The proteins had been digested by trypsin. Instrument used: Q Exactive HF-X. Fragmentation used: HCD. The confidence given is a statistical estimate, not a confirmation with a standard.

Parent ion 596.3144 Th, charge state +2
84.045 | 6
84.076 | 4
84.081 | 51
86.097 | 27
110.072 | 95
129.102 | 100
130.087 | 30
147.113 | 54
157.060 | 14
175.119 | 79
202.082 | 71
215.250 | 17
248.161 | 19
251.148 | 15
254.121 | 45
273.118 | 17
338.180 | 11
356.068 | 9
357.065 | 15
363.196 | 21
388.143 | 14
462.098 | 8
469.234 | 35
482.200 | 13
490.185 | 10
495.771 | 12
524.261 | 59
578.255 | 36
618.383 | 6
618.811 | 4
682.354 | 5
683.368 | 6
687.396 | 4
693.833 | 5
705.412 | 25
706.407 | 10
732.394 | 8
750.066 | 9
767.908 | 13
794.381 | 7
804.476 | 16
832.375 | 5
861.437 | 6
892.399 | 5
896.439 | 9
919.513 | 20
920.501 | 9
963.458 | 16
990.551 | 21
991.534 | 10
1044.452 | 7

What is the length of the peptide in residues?
The peptide is 11 residues long.

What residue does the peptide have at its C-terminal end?
The residue is lysine (K).

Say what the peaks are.
147.113 = y1 | 248.161 = y2 | 618.383 = y5 | 705.412 = y6 | 804.476 = y7 | 919.513 = y8 | 990.551 = y9 | 495.771 = y9²⁺ | 202.082 = b2 | 273.118 = b3 | 388.143 = b4 | 129.102 = y1-H2O | 130.087 = y1-NH3 | 687.396 = y6-H2O | 84.045 = immonium E-H2O | 84.081 = immonium K-NH3 | 86.097 = immonium L/I

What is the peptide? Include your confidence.
SNADVSKEITK
Estimated probability: 0.99

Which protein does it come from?
DNA repair and recombination protein RAD54B (Rad54b, Q6PFE3), residues 26 to 36.